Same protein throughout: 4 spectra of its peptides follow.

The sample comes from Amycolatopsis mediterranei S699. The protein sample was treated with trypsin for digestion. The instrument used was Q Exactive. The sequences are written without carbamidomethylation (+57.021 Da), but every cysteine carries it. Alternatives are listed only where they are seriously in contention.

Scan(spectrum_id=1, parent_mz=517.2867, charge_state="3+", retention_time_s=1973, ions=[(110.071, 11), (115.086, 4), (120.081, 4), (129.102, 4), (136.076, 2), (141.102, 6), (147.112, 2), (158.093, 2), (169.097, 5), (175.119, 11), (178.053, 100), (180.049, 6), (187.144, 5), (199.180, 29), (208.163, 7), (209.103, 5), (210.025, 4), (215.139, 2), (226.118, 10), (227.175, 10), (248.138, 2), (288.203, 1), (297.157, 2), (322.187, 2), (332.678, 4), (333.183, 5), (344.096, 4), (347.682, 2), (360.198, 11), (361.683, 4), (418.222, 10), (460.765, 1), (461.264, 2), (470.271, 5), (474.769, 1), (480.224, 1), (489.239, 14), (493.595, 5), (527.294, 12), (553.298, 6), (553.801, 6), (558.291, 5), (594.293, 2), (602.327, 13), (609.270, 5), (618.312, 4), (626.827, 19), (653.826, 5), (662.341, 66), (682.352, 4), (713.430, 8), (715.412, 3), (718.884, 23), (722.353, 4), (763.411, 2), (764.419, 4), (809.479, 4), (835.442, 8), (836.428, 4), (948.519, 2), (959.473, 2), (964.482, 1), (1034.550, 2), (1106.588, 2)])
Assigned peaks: imm(H) 110.071, y_1-17 158.093, y_1 175.119, a_2 199.180, internal AH 209.103, b_2 227.175, internal LAH 322.187, y_3 360.198, b_7^2 418.222, b_8^2 474.769, y_4 489.239, y_9^2 558.291, y_5 602.327, y_10-17^2 618.312, y_10^2 626.827, y_11-17^2 653.826, y_11^2 662.341, y_6 715.412, y_12^2 718.884, b_7 835.442, b_8 948.519, y_8 959.473
Ranked matches:
1) LLAHRDEILEANR (firm, 99%)

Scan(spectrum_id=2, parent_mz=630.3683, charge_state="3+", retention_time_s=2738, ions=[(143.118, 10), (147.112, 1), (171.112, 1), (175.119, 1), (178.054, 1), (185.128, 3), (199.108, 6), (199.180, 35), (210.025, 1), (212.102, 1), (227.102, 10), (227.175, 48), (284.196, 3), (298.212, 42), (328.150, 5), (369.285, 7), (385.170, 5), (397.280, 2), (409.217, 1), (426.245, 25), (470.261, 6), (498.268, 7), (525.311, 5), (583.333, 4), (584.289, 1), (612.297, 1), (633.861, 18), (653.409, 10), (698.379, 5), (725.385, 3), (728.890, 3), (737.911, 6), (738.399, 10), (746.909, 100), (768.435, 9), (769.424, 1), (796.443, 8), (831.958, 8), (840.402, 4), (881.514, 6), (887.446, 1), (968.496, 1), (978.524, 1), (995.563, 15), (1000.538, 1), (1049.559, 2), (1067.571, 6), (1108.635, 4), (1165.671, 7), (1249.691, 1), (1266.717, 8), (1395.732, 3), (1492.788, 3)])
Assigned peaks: internal AV-28 143.118, internal AV 171.112, y_1 175.119, internal LA 185.128, internal PE-28 199.108, a_2 199.180, internal PE 227.102, b_2 227.175, internal LAV 284.196, b_3 298.212, internal PET 328.150, a_4 369.285, internal PETG 385.170, b_4 397.280, y_4-17 409.217, y_4 426.245, y_5 525.311, y_11^2 583.333, internal PETGIN 612.297, y_12^2 633.861, y_6 653.409, y_13^2 698.379, y_14-18^2 737.911, y_14-17^2 738.399, y_14^2 746.909, y_7 768.435, y_15^2 796.443, y_16^2 831.958, y_8 881.514, y_9-17 978.524, y_9 995.563, y_10 1108.635, y_11 1165.671, y_12-17 1249.691, y_12 1266.717, y_13 1395.732, y_14 1492.788
Ranked matches:
1) LLAVPETGINLDKVPGPR (firm, 99%)

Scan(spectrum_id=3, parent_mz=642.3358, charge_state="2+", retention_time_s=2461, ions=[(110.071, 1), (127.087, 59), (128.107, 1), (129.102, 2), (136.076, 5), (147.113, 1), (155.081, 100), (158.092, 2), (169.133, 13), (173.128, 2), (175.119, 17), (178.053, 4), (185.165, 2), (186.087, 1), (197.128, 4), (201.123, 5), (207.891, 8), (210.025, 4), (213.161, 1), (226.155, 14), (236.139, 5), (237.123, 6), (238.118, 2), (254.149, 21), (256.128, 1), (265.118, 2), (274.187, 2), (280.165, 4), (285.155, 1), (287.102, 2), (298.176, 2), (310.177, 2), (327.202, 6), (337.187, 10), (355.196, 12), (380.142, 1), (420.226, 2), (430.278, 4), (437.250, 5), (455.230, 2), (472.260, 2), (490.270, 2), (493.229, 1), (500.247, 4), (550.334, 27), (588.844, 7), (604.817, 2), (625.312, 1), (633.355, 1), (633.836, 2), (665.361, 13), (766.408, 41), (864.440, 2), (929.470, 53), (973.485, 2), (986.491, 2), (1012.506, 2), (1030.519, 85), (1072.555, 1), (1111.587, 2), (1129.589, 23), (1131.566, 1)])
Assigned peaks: a_2 127.087, imm(Y) 136.076, b_2 155.081, y_1-17 158.092, internal PV-28 169.133, internal VT-28 173.128, y_1 175.119, internal PV 197.128, internal VT 201.123, a_3 226.155, b_3-18 236.139, internal TY-28 237.123, b_3 254.149, internal TY 265.118, y_2 274.187, internal PVT-18 280.165, internal PVT 298.176, a_4 327.202, b_4-18 337.187, b_4 355.196, internal YTD 380.142, y_3-17 420.226, y_3 437.250, internal YTDL 493.229, b_5-18 500.247, y_4 550.334, y_10-18^2 604.817, y_5 665.361, y_6 766.408, y_7 929.470, y_8-18 1012.506, y_8 1030.519, y_9 1129.589
Ranked matches:
1) GPVTYTDLYVR (firm, 99%)

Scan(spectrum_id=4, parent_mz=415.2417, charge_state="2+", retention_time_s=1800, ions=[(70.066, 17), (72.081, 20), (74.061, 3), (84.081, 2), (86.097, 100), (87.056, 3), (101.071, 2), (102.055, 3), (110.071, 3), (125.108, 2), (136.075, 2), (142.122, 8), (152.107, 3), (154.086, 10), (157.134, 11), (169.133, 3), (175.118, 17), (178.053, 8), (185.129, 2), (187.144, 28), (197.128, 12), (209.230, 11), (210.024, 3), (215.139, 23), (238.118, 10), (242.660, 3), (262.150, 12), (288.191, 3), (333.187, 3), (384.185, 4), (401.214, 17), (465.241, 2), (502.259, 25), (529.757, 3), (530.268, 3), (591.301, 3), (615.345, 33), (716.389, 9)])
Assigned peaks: imm(P) 70.066, imm(T) 74.061, imm(L/I) 86.097, imm(E) 102.055, y_1 175.118, a_2 187.144, b_2-18 197.128, b_2 215.139, y_3-17 384.185, y_3 401.214, y_4 502.259, y_5 615.345, y_6 716.389
Ranked matches:
1) LTITPER (firm, 99%)

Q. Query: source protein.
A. Gamma-glutamyl phosphate reductase (RAM_36295, A0A9R0P3J1).

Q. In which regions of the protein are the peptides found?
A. LLAHRDEILEANR (41-53), LTITPER (72-78), LLAVPETGINLDKVPGPR (375-392), GPVTYTDLYVR (393-403).

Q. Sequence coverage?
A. Sequence coverage: 49/410 residues, 12%.